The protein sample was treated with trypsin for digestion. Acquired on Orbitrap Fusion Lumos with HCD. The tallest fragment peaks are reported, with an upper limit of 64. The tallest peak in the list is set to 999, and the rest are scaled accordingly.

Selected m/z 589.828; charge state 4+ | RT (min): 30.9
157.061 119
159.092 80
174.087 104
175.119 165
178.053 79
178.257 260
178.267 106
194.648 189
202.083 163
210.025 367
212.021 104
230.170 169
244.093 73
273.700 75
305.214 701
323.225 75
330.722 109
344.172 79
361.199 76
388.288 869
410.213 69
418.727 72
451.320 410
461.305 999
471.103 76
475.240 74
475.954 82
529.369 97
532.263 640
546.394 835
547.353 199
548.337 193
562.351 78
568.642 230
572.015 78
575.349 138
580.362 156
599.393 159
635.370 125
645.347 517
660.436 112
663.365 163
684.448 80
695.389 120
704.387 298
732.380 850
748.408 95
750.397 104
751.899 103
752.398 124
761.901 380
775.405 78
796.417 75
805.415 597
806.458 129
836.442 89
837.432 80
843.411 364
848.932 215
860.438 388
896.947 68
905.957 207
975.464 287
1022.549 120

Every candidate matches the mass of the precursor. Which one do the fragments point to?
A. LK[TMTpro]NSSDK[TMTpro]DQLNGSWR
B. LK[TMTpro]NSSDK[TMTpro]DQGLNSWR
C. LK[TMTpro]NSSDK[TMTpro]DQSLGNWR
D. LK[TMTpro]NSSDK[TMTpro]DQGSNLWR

It's C: LK[TMTpro]NSSDK[TMTpro]DQSLGNWR. b and y ion matches: 15 for A, 15 for B, 18 for C and 15 for D.

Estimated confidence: near certain, 99%
Assignments: [(175.119, "y1"), (361.199, "y2"), (475.240, "y3"), (532.263, "y4"), (645.347, "y5"), (732.380, "y6"), (860.438, "y7"), (975.464, "y8"), (704.387, "y9(2+)"), (761.901, "y10(2+)"), (805.415, "y11(2+)"), (848.932, "y12(2+)"), (905.957, "y13(2+)"), (748.408, "y14(3+)"), (546.394, "b2"), (273.700, "b2(2+)"), (660.436, "b3"), (330.722, "b3(2+)"), (344.172, "y2-17"), (843.411, "y7-17"), (796.417, "y11-18(2+)"), (896.947, "y13-18(2+)"), (529.369, "b2-17"), (174.087, "internal NS-28"), (202.083, "internal NS"), (244.093, "internal DQ"), (547.353, "internal K[TMTpro]N"), (548.337, "internal DK[TMTpro]"), (635.370, "internal SDK[TMTpro]"), (663.365, "internal DK[TMTpro]D"), (750.397, "internal SDK[TMTpro]D"), (159.092, "imm(W)"), (305.214, "whole tag")]